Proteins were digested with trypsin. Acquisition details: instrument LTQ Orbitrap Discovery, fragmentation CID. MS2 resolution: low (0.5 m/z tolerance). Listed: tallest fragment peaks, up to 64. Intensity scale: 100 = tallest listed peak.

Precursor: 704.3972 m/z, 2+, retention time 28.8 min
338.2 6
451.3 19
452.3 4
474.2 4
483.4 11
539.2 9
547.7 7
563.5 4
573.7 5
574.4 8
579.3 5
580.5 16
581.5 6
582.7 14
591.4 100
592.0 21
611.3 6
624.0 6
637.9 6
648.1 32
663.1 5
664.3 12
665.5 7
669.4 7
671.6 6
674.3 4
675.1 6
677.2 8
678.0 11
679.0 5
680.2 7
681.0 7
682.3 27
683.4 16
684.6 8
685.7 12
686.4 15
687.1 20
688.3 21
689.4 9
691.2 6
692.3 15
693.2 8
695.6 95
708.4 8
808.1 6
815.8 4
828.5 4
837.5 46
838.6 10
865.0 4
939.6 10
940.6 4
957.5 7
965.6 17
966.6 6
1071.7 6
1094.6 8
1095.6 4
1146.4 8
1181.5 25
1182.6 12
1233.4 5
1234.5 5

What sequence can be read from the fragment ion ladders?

For the precursor at m/z 704.3972 in charge state 2+, the neutral mass is 1406.780 Da.

For the y series, read from the C-terminus and start from water plus a proton (19.018):
y2 338.2: +319.2 = a gap, perhaps R + Y
y3 451.3: +113.1 = L/I
y4 580.5: +129.2 = E
y5 708.4: +127.9 = K/Q
y6 837.5: +129.1 = E
y7 965.6: +128.1 = K/Q
y8 1094.6: +129.0 = E
y9 1181.5: +86.9 = S
Beyond the last y ion, up to the whole peptide (MH+): 226.3 = a gap, perhaps E + P, or L/I + L/I

b series read N-terminus first; origin at a proton (1.007):
b? 828.5: +827.5 = a stretch of undetermined residues
b? 957.5: +129.0 = E
From the end of the b ladder to the whole peptide (MH+, less water): 432.3 = a stretch of undetermined residues

The steps fix [226.3 Da]SE(K/Q)E(K/Q)EL[319.2 Da], where a mass stands for residues that they leave open. I and L are not distinguished.

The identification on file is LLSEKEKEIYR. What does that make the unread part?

LL weighs 226.168, for the gap of 226.3.
YR weighs 319.164, for the gap of 319.2.
Total: 1406.777 Da calculated, 1406.780 Da from the precursor.

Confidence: firm
Assignments: {"y9 2+": 591.4, "p-H2O 2+": 695.6, "y6": 837.5, "y10 2+": 648.1, "y9": 1181.5, "y3": 451.3, "y7": 965.6, "y4": 580.5, "y9 iso1": 1182.6, "y7 2+": 483.4, "y6 iso1": 838.6, "b8-H2O": 939.6, "y8": 1094.6, "y5": 708.4, "b8": 957.5, "y2": 338.2, "y7 iso1": 966.6, "y4 iso1": 581.5, "y8 iso1": 1095.6, "b7": 828.5, "y3 iso1": 452.3}